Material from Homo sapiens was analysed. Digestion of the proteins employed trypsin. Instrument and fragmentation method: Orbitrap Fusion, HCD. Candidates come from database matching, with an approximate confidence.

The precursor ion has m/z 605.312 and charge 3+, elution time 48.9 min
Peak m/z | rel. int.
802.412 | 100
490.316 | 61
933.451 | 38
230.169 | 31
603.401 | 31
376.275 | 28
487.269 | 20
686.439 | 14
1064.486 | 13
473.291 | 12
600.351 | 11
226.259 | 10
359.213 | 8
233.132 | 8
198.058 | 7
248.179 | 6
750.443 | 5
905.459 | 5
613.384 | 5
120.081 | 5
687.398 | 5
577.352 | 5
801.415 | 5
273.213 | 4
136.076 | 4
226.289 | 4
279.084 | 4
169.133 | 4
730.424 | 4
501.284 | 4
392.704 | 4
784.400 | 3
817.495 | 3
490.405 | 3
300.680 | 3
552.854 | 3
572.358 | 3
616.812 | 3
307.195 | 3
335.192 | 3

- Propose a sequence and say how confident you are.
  {"[+229.1629]-EQLSDMMM[+15.9949]INK[+229.1629]": "98%"}

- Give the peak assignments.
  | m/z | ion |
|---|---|
| 376.275 | y1 |
| 490.316 | y2 |
| 603.401 | y3 |
| 750.443 | y4 |
| 359.213 | b1 |
| 487.269 | b2 |
| 600.351 | b3 |
| 802.412 | b5 |
| 933.451 | b6 |
| 1064.486 | b7 |
| 473.291 | y2-NH3 |
| 686.439 | y4-CH4SO |
| 784.400 | b5-H2O |
| 572.358 | a3 |
| 905.459 | a6 |
| 279.084 | internal-MM[+15.9949] |
| 230.169 | intact tag |

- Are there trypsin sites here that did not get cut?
  No missed cleavages.